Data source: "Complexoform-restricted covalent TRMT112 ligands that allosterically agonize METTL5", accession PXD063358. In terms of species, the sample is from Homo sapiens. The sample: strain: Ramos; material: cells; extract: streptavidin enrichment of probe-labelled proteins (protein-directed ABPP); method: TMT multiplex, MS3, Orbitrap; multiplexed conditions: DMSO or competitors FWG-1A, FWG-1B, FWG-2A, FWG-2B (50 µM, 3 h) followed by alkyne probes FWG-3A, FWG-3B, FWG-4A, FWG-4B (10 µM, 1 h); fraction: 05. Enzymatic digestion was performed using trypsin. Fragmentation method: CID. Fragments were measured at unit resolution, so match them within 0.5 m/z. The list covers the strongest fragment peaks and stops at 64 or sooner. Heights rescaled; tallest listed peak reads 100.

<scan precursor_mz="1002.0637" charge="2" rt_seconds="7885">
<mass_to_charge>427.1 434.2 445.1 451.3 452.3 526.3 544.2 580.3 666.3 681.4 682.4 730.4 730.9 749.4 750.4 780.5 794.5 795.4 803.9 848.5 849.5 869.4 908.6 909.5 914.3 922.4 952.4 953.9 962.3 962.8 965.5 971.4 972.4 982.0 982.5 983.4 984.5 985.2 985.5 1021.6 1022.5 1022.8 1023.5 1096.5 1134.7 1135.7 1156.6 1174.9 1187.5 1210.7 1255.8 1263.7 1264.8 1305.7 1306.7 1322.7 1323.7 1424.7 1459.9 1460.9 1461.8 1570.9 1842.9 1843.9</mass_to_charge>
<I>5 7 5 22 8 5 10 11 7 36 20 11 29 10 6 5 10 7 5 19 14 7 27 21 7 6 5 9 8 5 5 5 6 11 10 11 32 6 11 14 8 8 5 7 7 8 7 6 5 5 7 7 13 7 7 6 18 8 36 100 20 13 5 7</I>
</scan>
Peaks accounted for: y1 = 451.3, y2 = 580.3, y3 = 681.4, y4 = 794.5, y5 = 908.6, y6 = 1021.6, y7 = 1134.7, y8 = 1263.7, y10 = 1459.9, y10++ = 730.9, b4 = 445.1, b5 = 544.2, b8 = 869.4, b9 = 982.5, b12 = 1322.7, y1-NH3 = 434.2, b4-H2O = 427.1, b5-H2O = 526.3, b9-NH3 = 965.5, b12-NH3 = 1305.7, y1 M+1 = 452.3, y3 M+1 = 682.4, y6 M+1 = 1022.5, b12-NH3 M+1 = 1306.7
Candidate peptides:
1) SELDVPVEILNITEK(tmtpro) (almost certain)
Modifications: a TMTpro tag on K15
Formula: C83[13C]7H152N18[15N]2O30
Bond coverage: 10 of 14
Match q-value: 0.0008
Species: Homo sapiens
Measured neutral mass: 2002.113 Da